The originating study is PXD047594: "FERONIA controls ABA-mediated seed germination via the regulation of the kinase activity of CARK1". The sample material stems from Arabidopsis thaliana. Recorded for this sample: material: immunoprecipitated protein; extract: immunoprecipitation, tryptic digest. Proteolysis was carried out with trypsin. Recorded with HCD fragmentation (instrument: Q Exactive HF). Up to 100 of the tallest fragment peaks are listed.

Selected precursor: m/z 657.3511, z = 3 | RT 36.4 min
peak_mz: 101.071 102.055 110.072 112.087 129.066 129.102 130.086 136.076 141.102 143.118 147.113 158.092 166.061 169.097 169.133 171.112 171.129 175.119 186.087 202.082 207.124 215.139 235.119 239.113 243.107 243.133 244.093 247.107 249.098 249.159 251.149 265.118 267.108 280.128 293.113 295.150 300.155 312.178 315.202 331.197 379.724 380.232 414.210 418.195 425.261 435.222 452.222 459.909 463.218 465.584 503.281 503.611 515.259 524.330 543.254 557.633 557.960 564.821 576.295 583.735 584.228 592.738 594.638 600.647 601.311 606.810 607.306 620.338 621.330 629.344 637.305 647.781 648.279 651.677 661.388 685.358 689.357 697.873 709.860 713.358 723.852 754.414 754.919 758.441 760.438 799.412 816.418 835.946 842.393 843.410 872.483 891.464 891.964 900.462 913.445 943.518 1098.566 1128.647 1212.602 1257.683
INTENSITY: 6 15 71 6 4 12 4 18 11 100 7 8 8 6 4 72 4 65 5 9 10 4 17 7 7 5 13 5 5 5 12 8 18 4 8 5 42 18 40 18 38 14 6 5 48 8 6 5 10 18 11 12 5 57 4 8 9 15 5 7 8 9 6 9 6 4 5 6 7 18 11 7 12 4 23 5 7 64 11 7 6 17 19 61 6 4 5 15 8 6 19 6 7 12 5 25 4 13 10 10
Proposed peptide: GLEYLHEK(cam)ANPHVIHR - 0.90
Formula: C88H136N28O24 | Theoretical neutral mass: 1969.0282 Da | Precursor mass error: +1.6 ppm | Observed mass: 1969.031 Da
Annotation: {"y1": 175.119, "y2": 312.178, "y3": 425.261, "y4": 524.330, "y5": 661.388, "y5++": 331.197, "y6": 758.441, "y6++": 379.724, "y7": 872.483, "y8": 943.518, "y9": 1128.647, "y9++": 564.821, "y10": 1257.683, "y10++": 629.344, "y11++": 697.873, "y12++": 754.414, "y13++": 835.946, "y13+++": 557.633, "y14++": 900.462, "y14+++": 600.647, "b2": 171.112, "b3": 300.155, "b4": 463.218, "b5": 576.295, "b6": 713.358, "b9": 1098.566, "b10": 1212.602, "b12++": 723.852, "y1-NH3": 158.092, "y2-NH3": 295.150, "y10-H2O++": 620.338, "y11-NH3++": 689.357, "y14-H2O++": 891.464, "a2": 143.118, "a4": 435.222, "precursor-NH3+++": 651.677, "int(AN)": 186.087, "int(PH-CO)": 207.124, "int(LE-CO)": 215.139, "int(PH)": 235.119, "int(HE-CO)": 239.113, "int(LE)": 243.133, "int(HE-H2O)": 249.098, "int(LH)": 251.149, "int(EY-CO)": 265.118, "int(HE)": 267.108, "int(EY)": 293.113, "int(YLH)": 414.210, "int(HEK(cam))": 452.222, "int(EYLH)": 543.254, "imm E": 102.055, "imm H": 110.072, "imm R-NH3": 112.087, "imm Y": 136.076, "y12++ isotope": 754.919, "y14-H2O++ isotope": 891.964}